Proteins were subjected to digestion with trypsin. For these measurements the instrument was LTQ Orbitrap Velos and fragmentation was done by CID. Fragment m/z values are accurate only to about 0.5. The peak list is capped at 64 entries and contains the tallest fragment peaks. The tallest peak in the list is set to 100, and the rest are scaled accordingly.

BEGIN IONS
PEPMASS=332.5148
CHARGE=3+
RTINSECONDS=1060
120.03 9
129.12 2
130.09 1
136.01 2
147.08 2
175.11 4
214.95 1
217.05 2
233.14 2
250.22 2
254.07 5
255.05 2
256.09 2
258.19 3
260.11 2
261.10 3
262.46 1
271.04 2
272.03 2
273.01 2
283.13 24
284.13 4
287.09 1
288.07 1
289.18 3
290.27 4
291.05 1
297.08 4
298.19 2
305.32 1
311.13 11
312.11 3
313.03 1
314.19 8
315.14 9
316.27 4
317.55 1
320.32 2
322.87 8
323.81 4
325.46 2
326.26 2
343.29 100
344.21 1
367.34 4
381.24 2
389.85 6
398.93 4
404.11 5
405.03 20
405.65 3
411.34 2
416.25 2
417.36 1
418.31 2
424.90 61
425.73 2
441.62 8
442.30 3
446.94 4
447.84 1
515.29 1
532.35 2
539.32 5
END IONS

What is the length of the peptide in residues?
8 residues in total.

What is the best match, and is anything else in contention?
FYGERPVK (90%)

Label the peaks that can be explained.
immonium F = 120.03, y1 = 147.08, y4^2+ = 250.22, a2 = 283.13, b2 = 311.13, y5^2+ = 315.14, y3 or y6^2+ = 343.29, y7^2+ = 424.90

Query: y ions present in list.
y1, y4, y5 and y7.

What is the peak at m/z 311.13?
m/z 311.13 is b2: the first 2 residues (FY), charge 1+.

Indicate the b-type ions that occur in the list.
b2.